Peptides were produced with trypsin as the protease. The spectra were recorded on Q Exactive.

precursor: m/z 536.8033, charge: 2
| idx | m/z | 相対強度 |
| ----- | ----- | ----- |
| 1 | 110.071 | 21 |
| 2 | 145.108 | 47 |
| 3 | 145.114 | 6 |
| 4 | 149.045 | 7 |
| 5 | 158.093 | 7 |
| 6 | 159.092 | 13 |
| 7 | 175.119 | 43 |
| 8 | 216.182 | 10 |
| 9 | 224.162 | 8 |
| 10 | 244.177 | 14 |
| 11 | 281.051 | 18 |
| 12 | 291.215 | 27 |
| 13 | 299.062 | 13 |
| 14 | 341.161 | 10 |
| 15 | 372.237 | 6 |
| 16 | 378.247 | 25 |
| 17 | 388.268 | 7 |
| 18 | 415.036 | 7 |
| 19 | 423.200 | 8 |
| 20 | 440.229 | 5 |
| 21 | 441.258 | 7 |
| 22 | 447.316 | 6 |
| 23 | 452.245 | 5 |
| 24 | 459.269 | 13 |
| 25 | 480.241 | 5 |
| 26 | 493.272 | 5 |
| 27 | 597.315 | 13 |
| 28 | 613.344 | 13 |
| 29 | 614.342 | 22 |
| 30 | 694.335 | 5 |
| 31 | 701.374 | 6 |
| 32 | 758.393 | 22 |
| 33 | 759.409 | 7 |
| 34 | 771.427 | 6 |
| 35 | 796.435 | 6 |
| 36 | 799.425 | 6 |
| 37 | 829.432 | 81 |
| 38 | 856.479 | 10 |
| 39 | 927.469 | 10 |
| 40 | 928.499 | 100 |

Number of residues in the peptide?
The peptide has 9 residues.

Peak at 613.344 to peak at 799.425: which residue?
The peaks are 186.081 apart, matching tryptophan (W) with residue mass 186.079.

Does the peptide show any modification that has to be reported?
Yes, record an iTRAQ 4-plex tag on the N-terminus.

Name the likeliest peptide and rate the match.
[iTRAQ4plex]-VAGSPGWVR
Reliability: secure, 99%

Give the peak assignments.
mz,ion
145.108,cleaved tag
158.093,y1-NH3+
159.092,W immonium
175.119,y1+
216.182,a1+
244.177,b1+
341.161,internal-PGW
372.237,b3+
440.229,internal-PGWV
441.258,b4-H2O+
459.269,b4+
597.315,y5-NH3+
613.344,b6+
614.342,y5+
701.374,y6+
758.393,y7+
771.427,a7+
799.425,b7+
829.432,y8+